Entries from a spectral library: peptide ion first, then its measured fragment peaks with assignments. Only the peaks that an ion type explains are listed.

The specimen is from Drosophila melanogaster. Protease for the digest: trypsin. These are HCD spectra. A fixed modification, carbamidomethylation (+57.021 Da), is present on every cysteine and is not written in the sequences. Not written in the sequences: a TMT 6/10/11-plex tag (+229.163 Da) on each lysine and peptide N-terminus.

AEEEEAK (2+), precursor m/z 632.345
230.170 100 tag ion
301.207 13 b1
376.276 19 y1
402.255 12 a2
430.250 9 b2
447.313 13 y2
531.297 13 a3
559.293 11 b3
688.337 14 b4
817.377 19 b5
Confidence: 99%

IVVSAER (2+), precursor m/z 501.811
102.055 11 immonium E
112.087 7 immonium R-NH3
158.093 26 y1-NH3
175.119 73 y1
230.170 100 tag ion
240.134 5 VSA-H2O internal
258.145 8 VSA internal
287.135 7 y2-NH3
304.161 5 y2
315.259 22 a1
343.254 38 b1
358.172 5 y3-NH3
375.199 4 y3
414.328 5 a2
442.323 38 b2
445.204 8 y4-NH3
541.391 24 b3
561.299 6 y5
610.413 12 b4-H2O
628.423 19 b4
660.368 8 y6
Confidence: 99%

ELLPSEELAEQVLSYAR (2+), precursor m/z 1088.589
101.071 3 immonium Q
102.055 4 immonium E
112.087 5 immonium R-NH3
136.076 7 immonium Y
157.097 5 PS-CO internal
158.092 5 y1-NH3
167.081 4 PS-H2O internal
175.119 14 y1
185.092 6 PS internal
185.129 4 LA internal
199.071 3 SE-H2O internal
201.087 8 AE internal
217.082 3 SE internal
223.108 6 SY-CO internal
229.130 6 y2-NH3
230.170 41 tag ion
240.098 2 EQ-H2O internal
246.156 4 y2
251.103 3 SY internal
258.108 6 EQ internal
259.093 4 EE internal
296.124 12 PSE-H2O internal
314.134 9 PSE internal
314.171 4 ELA internal
329.145 6 AEQ internal
331.217 39 a1
346.124 4 SEE internal
359.212 100 b1
409.220 3 y3
443.177 19 PSEE internal
444.302 28 a2
472.297 38 b2
496.252 3 y4
556.262 6 PSEEL internal
557.386 7 a3
585.381 21 b3
627.297 4 PSEELA internal
836.462 5 y7
1027.550 6 b7
Confidence: 99%

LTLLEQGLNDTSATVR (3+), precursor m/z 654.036
102.055 29 immonium E
158.092 10 y1-NH3
175.119 56 y1
186.087 13 QG internal
230.077 13 ND internal
230.170 38 tag ion
274.187 9 y2
315.259 18 a1
343.254 32 b1
366.683 9 y7-NH3++
444.302 82 b2
446.272 15 y4
529.392 16 a3
533.304 13 y5
539.374 12 b3-H2O
557.386 100 b3
634.352 26 y6
670.470 59 b4
799.514 32 b5
863.422 17 y8
Confidence: 99%